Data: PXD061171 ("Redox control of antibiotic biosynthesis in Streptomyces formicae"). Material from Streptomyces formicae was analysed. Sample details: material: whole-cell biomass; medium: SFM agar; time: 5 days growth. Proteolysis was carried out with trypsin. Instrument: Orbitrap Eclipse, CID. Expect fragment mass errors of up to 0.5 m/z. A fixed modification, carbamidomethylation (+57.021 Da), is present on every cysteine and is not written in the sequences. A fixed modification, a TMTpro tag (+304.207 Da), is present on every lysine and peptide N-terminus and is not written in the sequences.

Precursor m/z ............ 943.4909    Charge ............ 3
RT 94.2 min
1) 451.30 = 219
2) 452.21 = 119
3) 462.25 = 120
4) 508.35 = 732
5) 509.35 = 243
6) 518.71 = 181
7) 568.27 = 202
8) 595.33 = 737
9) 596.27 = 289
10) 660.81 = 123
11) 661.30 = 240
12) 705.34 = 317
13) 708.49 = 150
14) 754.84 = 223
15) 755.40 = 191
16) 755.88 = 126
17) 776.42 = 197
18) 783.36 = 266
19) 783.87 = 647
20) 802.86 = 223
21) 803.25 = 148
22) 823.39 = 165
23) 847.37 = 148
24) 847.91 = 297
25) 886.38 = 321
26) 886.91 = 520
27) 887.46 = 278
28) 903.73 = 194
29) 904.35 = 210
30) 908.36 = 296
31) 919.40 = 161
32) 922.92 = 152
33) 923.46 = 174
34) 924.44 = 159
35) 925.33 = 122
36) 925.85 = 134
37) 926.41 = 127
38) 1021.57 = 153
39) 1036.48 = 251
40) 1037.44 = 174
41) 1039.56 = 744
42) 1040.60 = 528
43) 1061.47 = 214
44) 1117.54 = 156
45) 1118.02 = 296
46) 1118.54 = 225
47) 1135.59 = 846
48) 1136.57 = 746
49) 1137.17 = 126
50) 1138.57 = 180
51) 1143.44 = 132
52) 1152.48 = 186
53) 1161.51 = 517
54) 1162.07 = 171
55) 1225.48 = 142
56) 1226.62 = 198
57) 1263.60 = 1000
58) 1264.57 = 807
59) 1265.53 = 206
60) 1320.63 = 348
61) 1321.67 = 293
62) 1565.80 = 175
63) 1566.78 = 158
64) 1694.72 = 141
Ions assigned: {"451.30": "y1 +K", "508.35": "y2 +G", "595.33": "y3 +S", "708.49": "y4 +L", "823.39": "y5 +D", "1039.56": "y7 +TD", "1138.57": "y8 +V", "1225.48": "y9 +S", "754.84": "y11(2+) +PW", "1565.80": "y12 +G", "783.87": "y12(2+)", "847.91": "y13(2+) +Q", "705.34": "b4", "776.42": "b5 +A", "923.46": "b6 +M(ox)", "1036.48": "b7 +L", "1135.59": "b8 +V", "1263.60": "b9 +Q", "1320.63": "b10 +G", "661.30": "b10(2+)", "802.86": "b12(2+) +PW", "1061.47": "b17(2+)", "1118.02": "b18(2+) +L", "1161.51": "b19(2+) +S", "1021.57": "y7-H2O", "1118.54": "b8-NH3", "886.38": "b14-H2O(2+)", "509.35": "y2 13C", "596.27": "y3 13C", "1037.44": "b7 13C", "1040.60": "y7 13C", "1136.57": "b8 13C", "1264.57": "b9 13C", "1321.67": "b10 13C", "1566.78": "y12 13C"}
Possible peptides:
1. N(deam)GEVAM(ox)LVQGPWSVTDDLSGK 90%
Mods: deamidation on N1 and oxidation on M6
Chemical formula: C111[13C]14H200N26[15N]4O41S
Theoretical neutral mass: 2827.4559 Da
Mass error: -1.8 ppm
Explained intensity: 71%
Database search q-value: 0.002
Protein match: Maltose/maltodextrin ABC transporter, substrate binding periplasmic protein MalE (KY5_2223, A0A291Q685)
Position in protein: 266-286
Taxon: Streptomyces formicae
Observed mass: 2827.451 Da
Residues whose order the peaks leave open: N1-V4, P11-W12, T15-D16